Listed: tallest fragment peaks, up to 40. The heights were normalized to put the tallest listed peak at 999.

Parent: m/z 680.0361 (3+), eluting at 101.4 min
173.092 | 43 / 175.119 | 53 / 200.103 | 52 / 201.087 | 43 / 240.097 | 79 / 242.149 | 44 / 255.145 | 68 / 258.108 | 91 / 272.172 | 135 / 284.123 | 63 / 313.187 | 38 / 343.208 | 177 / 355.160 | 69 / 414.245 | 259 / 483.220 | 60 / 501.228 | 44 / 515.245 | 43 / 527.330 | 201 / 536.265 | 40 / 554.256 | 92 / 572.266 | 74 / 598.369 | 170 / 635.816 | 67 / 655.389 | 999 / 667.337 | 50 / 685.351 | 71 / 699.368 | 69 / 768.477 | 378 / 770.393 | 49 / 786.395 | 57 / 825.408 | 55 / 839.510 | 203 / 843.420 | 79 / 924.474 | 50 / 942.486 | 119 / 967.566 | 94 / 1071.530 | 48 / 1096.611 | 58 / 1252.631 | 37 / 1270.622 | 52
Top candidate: EATAQALTGVEQAIGALAAPR
Match probability: 0.99
Other possibilities: none in contention
Modifications: none; Formula: C87H148N26O30; Precursor error: +0.5 ppm; Intensity explained: 93%; Protein match: Biopolymer transporter ExbB (Pden_1405, A1B1W2); Organism: Paracoccus denitrificans; Precursor neutral mass: 2037.086 Da
Peak annotations:
- 173.092: a2
- 175.119: y1
- 200.103: internal AQ
- 201.087: b2
- 240.097: internal EQ-H2O
- 242.149: internal AIG
- 255.145: y2-NH3
- 258.108: internal EQ
- 272.172: y2
- 284.123: b3-H2O
- 313.187: internal QAL
- 343.208: y3
- 355.160: b4-H2O
- 414.245: y4
- 483.220: b5-H2O
- 501.228: b5
- 527.330: y5
- 554.256: b6-H2O
- 572.266: b6
- 598.369: y6
- 655.389: y7
- 667.337: b7-H2O
- 685.351: b7
- 768.477: y8
- 786.395: b8
- 825.408: b9-H2O
- 839.510: y9
- 843.420: b9
- 924.474: b10-H2O
- 942.486: b10
- 967.566: y10
- 1071.530: b11
- 1096.611: y11
- 1270.622: b13

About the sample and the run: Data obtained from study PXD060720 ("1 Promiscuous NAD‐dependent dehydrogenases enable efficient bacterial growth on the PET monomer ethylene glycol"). The sample comes from Paracoccus denitrificans SD1. Sample conditions: material: cells. Peptides were produced with trypsin as the protease. Fragmentation was carried out by HCD, with Orbitrap Exploris 480 as the instrument.